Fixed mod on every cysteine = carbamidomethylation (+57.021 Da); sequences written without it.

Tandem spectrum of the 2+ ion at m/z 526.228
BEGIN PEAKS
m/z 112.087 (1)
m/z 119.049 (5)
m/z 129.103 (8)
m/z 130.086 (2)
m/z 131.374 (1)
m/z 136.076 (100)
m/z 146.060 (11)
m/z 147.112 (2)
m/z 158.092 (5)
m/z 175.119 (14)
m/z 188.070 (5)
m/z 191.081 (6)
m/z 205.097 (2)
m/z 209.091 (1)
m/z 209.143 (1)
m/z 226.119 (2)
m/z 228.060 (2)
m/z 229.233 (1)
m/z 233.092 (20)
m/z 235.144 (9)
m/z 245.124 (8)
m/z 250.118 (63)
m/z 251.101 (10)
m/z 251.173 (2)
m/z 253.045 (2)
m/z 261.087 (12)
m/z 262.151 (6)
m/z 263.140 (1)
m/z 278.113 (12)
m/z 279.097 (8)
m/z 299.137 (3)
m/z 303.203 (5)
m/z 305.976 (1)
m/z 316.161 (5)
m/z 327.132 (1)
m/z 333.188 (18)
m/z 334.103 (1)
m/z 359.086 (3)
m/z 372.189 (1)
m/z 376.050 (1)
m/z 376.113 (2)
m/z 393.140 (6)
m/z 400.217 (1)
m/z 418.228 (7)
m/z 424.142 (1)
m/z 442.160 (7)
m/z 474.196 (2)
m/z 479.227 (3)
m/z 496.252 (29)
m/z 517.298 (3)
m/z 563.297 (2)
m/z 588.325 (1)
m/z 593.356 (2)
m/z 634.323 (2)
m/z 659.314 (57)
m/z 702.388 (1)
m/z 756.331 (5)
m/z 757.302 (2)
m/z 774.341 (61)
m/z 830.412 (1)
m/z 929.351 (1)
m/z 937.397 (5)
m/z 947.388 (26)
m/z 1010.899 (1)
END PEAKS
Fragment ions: 175.119 y1 | 262.151 y2 | 333.188 y3 | 496.252 y4 | 659.314 y5 | 774.341 y6 | 937.397 y7 | 278.113 b2 | 393.140 b3 | 158.092 y1-NH3 | 245.124 y2-NH3 | 316.161 y3-NH3 | 479.227 y4-NH3 | 756.331 y6-H2O | 261.087 b2-NH3 | 376.113 b3-NH3 | 250.118 a2 | 251.101 internal-YD-CO | 279.097 internal-YD | 299.137 internal-YY-CO | 327.132 internal-YY | 442.160 internal-YDY | 112.087 imm(R-NH3) | 136.076 imm(Y)
Proposed peptide: NYDYYASR
How sure: 99%
Mods: none; Molecular formula: C47H62N12O16; Calculated monoisotopic mass: 1050.4407 Da; Protein match: 3'(2'),5'-bisphosphate nucleotidase 1 (BPNT1, O95861); Position in protein: 290-297; Measured neutral mass: 1050.441 Da

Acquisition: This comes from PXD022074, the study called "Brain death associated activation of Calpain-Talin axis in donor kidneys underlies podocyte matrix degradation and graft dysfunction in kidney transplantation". Species: Homo sapiens. Conditions of this sample: run type: fraction series; material: kidney cortex biopsy, pooled; fraction: gel slice 16. The digestion used trypsin. Mass spectrometer: Q Exactive HF.